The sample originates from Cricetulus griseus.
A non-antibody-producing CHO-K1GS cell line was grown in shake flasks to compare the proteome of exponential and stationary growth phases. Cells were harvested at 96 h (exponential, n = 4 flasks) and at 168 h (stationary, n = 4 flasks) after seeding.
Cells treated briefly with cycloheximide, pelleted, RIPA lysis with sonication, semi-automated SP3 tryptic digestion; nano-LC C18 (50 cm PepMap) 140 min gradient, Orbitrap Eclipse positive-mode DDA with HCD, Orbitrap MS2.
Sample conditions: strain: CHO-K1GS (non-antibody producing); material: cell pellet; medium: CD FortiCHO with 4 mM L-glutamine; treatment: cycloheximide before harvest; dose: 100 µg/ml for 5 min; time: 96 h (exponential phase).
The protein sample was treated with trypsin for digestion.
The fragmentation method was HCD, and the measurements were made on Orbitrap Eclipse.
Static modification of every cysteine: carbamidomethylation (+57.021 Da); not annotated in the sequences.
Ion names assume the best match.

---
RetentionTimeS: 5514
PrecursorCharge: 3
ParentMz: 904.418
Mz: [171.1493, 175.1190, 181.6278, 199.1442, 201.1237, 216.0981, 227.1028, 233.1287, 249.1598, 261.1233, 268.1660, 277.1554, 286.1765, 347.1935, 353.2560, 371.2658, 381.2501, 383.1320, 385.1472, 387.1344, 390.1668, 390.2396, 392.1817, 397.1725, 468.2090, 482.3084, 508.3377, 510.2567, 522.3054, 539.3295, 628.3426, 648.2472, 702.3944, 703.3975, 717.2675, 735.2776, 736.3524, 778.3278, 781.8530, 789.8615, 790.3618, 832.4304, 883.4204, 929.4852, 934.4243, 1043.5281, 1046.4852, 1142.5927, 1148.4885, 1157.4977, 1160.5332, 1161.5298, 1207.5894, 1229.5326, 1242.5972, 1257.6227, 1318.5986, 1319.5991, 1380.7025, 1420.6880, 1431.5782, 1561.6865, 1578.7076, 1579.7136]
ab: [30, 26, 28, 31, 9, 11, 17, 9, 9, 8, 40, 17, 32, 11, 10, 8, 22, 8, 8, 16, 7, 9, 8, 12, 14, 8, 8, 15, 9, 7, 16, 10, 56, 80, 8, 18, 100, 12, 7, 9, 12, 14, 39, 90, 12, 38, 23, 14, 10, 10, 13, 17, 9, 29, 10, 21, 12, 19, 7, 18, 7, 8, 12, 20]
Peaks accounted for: 347.1935 -> y3 +AEK, 510.2567 -> y4 +Y, 736.3524 -> y6 +PE, 883.4204 -> y7 +F, 1160.5332 -> y9 +NY, 1318.5986 -> y11 +GT, 1578.7076 -> y13 +PY, 789.8615 -> y13²⁺, 199.1442 -> b2 +VV, 286.1765 -> b3 +S, 1561.6865 -> y13-NH3, 1148.4885 -> y19-NH3²⁺, 268.1660 -> b3-H2O, 381.2501 -> b4-H2O, 171.1493 -> a2, 387.1344 -> int PEC, 390.1668 -> int PEY, 648.2472 -> int PECFN, 735.2776 -> int PECFNS, 790.3618 -> y13²⁺ M+1, 1161.5298 -> y9 M+1, 1319.5991 -> y11 M+1, 1579.7136 -> y13 M+1
Call: VVSLPECFNSPYGTNYFPEYAEK (fairly confident, 90%)
Mods: only the fixed ones
Molecular formula: C125H175N27O39S
Calculated monoisotopic mass: 2710.2261 Da
Bonds covered: 9 of 22
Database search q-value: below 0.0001
Organism: Cricetulus griseus
Neutral mass: 2710.232 Da